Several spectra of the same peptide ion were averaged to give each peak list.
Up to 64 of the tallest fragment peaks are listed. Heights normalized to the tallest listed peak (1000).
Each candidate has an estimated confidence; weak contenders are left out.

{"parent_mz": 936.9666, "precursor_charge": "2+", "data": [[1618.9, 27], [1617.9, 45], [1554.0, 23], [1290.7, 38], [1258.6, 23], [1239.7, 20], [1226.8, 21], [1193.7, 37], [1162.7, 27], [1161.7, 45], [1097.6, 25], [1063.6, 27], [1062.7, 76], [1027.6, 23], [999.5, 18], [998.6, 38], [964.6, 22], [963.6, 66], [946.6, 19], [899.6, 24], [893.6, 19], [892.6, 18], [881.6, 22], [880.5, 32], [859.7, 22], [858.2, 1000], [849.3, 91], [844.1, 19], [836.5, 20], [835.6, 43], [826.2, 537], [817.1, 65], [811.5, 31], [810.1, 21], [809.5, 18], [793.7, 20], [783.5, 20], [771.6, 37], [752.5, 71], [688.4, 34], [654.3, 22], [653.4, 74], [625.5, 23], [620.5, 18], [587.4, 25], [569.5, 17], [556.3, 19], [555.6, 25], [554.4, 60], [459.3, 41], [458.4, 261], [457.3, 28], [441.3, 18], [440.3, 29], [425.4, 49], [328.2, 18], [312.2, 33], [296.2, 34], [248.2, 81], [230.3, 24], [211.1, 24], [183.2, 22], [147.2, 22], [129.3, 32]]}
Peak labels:
  147.2 y1
  248.2 y2
  458.4 y4
  587.4 y5
  688.4 y6
  835.6 y7
  963.6 y8
  1062.7 y9
  1161.7 y10
  1290.7 y11
  1617.9 y14
  858.2 y15++
  811.5 b8
  230.3 y2-H2O
  440.3 y4-H2O
  569.5 y5-H2O
  946.6 y8-NH3
  849.3 y15-H2O++
  1258.6 a12
  459.3 y4 M+1
  836.5 y7 M+1
  964.6 y8 M+1
  1063.6 y9 M+1
  1162.7 y10 M+1
  1618.9 y14 M+1
Top candidate: ASPPTEEVVQM[+15.9949]TEPLTK
Certainty: very high
Molecular formula: C80H133N19O30S; Monoisotopic mass: 1871.9186 Da; Order taken from the database: A1-S2, P4-E6, P14-L15

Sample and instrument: Sampled organism(s): Zea mays. Fragmentation by HCD. Fragment m/z values are accurate only to about 0.5.